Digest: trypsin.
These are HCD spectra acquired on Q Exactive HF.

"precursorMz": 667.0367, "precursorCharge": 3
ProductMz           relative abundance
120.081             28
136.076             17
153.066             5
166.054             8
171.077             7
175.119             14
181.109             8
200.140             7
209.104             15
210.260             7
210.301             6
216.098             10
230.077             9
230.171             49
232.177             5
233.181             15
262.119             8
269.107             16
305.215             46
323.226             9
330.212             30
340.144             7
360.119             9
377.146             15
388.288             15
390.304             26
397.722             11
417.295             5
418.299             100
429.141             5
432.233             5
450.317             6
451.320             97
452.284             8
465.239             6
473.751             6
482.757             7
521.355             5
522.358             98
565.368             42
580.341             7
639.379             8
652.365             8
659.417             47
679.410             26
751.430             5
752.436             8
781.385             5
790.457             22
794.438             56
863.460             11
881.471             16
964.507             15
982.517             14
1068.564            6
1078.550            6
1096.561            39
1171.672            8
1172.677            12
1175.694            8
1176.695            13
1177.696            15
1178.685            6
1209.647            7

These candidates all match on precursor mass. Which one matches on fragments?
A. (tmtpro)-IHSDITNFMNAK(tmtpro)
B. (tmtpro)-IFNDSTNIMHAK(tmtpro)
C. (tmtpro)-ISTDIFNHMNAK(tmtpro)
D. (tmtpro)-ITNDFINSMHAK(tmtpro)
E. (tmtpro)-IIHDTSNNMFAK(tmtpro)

B = (tmtpro)-IFNDSTNIMHAK(tmtpro). b and y ions with a match: 3 for A, 13 for B, 3 for C, 7 for D and 3 for E.

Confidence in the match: 99%
Peak annotations:
418.299  b1+
522.358  y2+
451.320  y1+
794.438  b4+
659.417  y3+
305.215  tag ion
565.368  b2+
1096.561  b7+
330.212  y3++
120.081  Imm-F
390.304  a1+
679.410  b3+
790.457  y4+
269.107  int(MH)
881.471  b5+
209.104  int(HA)
377.146  int(FND)
964.507  b6-H2O+
982.517  b6+
863.460  b5-H2O+
216.098  int(TN)
230.077  int(ND)
181.109  int(HA-CO)
262.119  int(FN)
1209.647  b8+
340.144  int(MHA)
1078.550  b7-H2O+
1068.564  a7+